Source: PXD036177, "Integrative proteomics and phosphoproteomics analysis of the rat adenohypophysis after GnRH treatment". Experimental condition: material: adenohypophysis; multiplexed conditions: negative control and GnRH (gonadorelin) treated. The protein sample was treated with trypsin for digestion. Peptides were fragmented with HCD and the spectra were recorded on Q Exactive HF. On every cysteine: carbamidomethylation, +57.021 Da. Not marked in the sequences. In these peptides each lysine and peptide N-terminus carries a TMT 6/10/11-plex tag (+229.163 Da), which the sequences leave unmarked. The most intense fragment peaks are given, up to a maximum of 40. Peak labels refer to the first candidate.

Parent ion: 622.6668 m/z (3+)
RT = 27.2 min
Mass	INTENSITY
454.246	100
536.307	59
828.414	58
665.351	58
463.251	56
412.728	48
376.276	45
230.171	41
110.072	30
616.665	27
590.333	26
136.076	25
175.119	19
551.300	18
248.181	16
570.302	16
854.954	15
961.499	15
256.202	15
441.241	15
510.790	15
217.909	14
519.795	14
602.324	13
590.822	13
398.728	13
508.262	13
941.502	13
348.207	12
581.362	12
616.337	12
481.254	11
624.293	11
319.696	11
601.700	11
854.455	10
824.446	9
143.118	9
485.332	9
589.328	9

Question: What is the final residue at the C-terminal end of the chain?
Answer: Lysine, written K.

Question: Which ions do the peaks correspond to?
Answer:
376.276 y1
536.307 y2
665.351 y3
828.414 y4
941.502 y5
581.362 b3
319.696 b4 2+
348.207 b5 2+
824.446 b6
412.728 b6 2+
463.251 b7 2+
519.795 b8 2+
454.246 b7-H2O 2+
510.790 b8-H2O 2+
616.665 precursor-H2O 3+
110.072 imm(H)
136.076 imm(Y)
230.171 cleaved tag

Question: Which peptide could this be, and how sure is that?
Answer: ITHGGETLYECK, very strong, 99%